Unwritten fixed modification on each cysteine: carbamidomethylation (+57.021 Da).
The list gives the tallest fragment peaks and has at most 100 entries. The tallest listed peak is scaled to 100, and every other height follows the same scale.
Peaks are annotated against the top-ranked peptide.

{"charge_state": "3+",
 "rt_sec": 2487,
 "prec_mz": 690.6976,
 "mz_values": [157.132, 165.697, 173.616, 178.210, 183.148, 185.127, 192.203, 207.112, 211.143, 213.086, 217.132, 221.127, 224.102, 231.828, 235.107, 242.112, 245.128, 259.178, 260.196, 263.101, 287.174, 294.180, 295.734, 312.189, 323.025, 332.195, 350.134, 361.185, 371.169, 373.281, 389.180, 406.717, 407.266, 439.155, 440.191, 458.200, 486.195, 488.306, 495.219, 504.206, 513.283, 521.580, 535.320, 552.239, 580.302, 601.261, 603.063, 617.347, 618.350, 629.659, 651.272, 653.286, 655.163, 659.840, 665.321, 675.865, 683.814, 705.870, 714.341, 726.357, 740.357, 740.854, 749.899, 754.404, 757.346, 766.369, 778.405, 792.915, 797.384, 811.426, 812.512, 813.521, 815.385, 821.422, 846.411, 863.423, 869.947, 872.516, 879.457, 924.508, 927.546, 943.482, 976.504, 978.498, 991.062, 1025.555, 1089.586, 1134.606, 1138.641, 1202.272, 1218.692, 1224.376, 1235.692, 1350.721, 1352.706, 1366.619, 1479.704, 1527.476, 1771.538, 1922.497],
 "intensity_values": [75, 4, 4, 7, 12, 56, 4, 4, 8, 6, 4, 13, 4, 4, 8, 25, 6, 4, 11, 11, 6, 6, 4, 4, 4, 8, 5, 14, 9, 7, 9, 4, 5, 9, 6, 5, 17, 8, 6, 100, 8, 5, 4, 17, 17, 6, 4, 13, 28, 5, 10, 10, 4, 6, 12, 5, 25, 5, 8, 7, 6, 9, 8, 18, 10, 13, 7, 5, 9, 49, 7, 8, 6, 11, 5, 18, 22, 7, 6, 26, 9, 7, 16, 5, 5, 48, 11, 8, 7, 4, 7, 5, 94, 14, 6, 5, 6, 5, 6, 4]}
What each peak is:
y2	260.196
y3	373.281
y4	488.306
y5	617.347
y6	754.404
y7	811.426
y8	924.508
y9	1025.555
y9(2+)	513.283
y10	1138.641
y11	1235.692
y11(2+)	618.350
y12	1350.721
y12(2+)	675.865
y14(2+)	792.915
y15(2+)	821.422
y16(2+)	869.947
y16(3+)	580.302
y17(2+)	943.482
b2	185.127
b3	332.195
a2	157.132
int PI-CO	183.148
int SF-CO	207.112
int PI	211.143
int DP	213.086
int FP-CO	217.132
int PGS-H2O	224.102
int SF	235.107
int PGS	242.112
int FP	245.128
int FD	263.101
int PIT-H2O	294.180
int PIT	312.189
int SFD	350.134
int FPGS	389.180
int GHED	439.155
int HEDI	495.219
int PGSFD	504.206
int PGSFDP	601.261
Sequence: AIFPGSFDPITLGHEDIIK - 99%
Formula: C97H148N22O28
Error: -6.0 ppm
Share of listed intensity explained: 63%
Protein: Phosphopantetheine adenylyltransferase (coaD, A5FGN1)
Observed mass: 2069.071 Da
Order not fixed by the main ion series: A1-I2, S6-F7, I18-K19

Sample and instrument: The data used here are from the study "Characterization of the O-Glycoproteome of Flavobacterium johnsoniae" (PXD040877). The origin of the sample is Flavobacterium johnsoniae UW101. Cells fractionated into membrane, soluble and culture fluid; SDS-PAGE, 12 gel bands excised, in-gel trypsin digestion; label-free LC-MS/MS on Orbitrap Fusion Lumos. Conditions of this sample: strain: UW101; material: soluble fraction; extract: SDS-PAGE gel bands, trypsin digest. Peptides were produced with trypsin as the protease. Spectra were acquired on Orbitrap Fusion Lumos.